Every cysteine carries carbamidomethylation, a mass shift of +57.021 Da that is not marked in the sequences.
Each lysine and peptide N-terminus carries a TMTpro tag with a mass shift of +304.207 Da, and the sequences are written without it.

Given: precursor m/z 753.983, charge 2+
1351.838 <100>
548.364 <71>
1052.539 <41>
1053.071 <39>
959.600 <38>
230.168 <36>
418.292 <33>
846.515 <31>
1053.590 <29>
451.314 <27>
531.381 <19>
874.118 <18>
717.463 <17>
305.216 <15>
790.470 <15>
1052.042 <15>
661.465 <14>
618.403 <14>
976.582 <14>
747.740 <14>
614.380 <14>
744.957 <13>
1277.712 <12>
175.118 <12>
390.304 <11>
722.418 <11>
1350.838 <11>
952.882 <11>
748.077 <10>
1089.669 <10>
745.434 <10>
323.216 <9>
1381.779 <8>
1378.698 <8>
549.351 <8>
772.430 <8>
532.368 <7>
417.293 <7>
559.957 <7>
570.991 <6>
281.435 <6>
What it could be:
1) ILSVELPK (99%)
Backbone bonds with an ion: 7 of 7
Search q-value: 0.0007
Observed mass: 1505.951 Da
Stretches of unproven order: none
Peak labels: 390.304 = a1, 418.292 = b1, 451.314 = y1, 531.381 = b2, 548.364 = y2, 618.403 = b3, 717.463 = b4, 846.515 = b5, 959.600 = b6, 976.582 = y6, 1089.669 = y7

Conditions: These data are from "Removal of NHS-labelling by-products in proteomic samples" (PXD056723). The study's record names Homo sapiens and Bos taurus. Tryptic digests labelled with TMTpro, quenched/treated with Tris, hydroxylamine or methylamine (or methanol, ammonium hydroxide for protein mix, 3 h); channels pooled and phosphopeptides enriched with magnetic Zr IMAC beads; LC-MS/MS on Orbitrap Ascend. Conditions of this sample: strain: Expi293; material: cell line tryptic peptides; treatment: Tris quench. Digestion protease: trypsin. Instrument: Orbitrap Ascend, HCD.